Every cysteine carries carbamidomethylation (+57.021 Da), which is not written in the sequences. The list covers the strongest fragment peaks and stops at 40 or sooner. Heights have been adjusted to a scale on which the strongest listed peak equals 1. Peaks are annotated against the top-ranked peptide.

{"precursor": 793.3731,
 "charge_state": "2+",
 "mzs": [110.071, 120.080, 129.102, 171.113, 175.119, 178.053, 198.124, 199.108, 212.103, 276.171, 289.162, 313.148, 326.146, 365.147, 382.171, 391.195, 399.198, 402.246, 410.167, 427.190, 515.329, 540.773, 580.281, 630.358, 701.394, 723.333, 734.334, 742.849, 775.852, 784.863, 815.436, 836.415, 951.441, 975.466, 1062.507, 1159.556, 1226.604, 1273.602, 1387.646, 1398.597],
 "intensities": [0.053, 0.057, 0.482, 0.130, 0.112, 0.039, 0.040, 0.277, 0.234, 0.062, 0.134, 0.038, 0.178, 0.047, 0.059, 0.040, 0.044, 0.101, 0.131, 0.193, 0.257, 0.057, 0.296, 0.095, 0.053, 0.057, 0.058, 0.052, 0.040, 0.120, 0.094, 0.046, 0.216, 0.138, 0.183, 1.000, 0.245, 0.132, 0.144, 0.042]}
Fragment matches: 1159.556 (y_10), 580.281 (y_10++), 199.108 (b_2), 515.329 (y_4), 212.103 (internal PN), 427.190 (b_4), 1062.507 (y_9), 326.146 (internal PNN), 1387.646 (y_12), 975.466 (y_8), 289.162 (y_2), 1273.602 (y_11), 410.167 (b_4-NH3), 171.113 (a_2), 784.863 (prec-NH3++), 175.119 (y_1), 402.246 (y_3), 630.358 (y_5), 815.436 (y_7), 734.334 (y_13-NH3++), 701.394 (y_6), 742.849 (y_13++), 399.198 (a_4), 313.148 (b_3)
ID: TPNNPSCNADLINR, 0.99
Molecular formula: C63H104N22O24S | Share of listed intensity explained: 73% | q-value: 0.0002 | Source protein: Voltage-dependent calcium channel subunit alpha-2/delta-1 (CACNA2D1, P54289) | Position in protein: 691-704

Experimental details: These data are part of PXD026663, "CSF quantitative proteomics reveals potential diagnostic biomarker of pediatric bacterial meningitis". The biological source of the sample is Homo sapiens. The digestion used trypsin. MS used: Q Exactive. Fragments with a clear isotope pattern were recalculated as singly charged ions.